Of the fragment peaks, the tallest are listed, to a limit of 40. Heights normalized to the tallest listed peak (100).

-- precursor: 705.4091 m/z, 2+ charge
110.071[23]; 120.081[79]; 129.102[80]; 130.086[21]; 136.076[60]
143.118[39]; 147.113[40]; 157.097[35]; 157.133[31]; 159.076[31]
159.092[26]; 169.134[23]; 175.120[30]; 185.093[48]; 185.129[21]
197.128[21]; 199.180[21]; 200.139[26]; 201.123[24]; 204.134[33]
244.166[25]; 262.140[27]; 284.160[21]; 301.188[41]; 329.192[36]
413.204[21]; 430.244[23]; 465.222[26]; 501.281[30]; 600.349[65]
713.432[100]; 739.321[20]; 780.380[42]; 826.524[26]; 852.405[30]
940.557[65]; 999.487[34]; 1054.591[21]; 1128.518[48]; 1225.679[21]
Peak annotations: {"y1 +R": 175.120, "y3 +PG": 329.192, "y4 +T": 430.244, "y5 +A": 501.281, "y6 +V": 600.349, "y7 +I": 713.432, "y8 +I": 826.524, "y9 +N": 940.557, "y12 +N[Deamidated]GI": 1225.679, "b2 +LA": 185.129, "a2": 157.133}
Best match: LAN[Deamidated]GINIIVATPGR 0.98
Calculated mass: 1408.8038 Da
Backbone bonds with an ion: 9 of 13
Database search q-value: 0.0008
Taxon: Equus caballus
Precursor neutral mass: 1408.804 Da

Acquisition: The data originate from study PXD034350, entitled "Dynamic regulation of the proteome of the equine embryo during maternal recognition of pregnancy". The sample material stems from Equus caballus. Recorded for this sample: material: embryo (conceptus). The protease used was trypsin. The fragmentation method was HCD, and the measurements were made on Q Exactive HF.